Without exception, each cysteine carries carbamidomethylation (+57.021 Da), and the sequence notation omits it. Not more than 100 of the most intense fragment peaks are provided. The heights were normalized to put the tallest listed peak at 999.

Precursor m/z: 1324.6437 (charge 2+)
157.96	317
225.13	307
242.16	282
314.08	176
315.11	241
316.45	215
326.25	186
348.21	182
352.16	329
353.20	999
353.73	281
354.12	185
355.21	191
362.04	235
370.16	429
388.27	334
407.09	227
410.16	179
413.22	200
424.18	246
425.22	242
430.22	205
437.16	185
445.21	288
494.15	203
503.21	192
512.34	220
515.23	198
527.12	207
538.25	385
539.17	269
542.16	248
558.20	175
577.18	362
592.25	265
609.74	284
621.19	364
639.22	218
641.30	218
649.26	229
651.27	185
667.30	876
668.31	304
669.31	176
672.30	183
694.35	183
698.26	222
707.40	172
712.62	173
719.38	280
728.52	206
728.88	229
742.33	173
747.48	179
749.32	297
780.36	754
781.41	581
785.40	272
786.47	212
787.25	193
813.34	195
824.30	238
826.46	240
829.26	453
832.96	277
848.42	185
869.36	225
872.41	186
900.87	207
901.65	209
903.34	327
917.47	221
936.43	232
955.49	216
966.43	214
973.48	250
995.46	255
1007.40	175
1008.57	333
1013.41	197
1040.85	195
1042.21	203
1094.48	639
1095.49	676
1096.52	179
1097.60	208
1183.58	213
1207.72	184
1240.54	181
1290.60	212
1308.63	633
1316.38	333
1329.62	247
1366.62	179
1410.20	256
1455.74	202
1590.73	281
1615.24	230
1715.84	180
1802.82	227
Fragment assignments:
m/z 388.27: y3 +VNR
m/z 445.21: y4 +G
m/z 592.25: y5 +F
m/z 780.36: y7 +GM
m/z 1007.40: y9 +NL
m/z 1094.48: y10 +S
m/z 1207.72: y11 +I
m/z 1308.63: y12 +T
m/z 1455.74: y13 +F
m/z 728.52: y13^2
m/z 901.65: y17^2
m/z 242.16: b2 +QL
m/z 370.16: b3 +Q
m/z 1290.60: y12-18
m/z 225.13: b2-17
m/z 352.16: b3-18
m/z 353.20: b3-17
m/z 424.18: b4-17
m/z 538.25: b5-17
m/z 667.30: b6-17
m/z 829.26: b7-18
m/z 413.22: a4
m/z 668.31: b6-17 isotope
Sequences that fit:
1) QLQANEYSTGTFTISNLGMFGVNR (confidence 99%)
Modifications: none
Formula: C115H178N32O38S
Backbone bonds with an ion: 12 of 23
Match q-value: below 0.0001
Organism: Trichodesmium erythraeum

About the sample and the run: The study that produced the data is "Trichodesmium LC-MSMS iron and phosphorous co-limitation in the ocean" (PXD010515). The sample under study is from Trichodesmium erythraeum IMS101. The sample: strain: IMS101. Proteolytic enzyme: trypsin. The mass spectrometer was Orbitrap Fusion. MS2 resolution: low (0.5 m/z tolerance).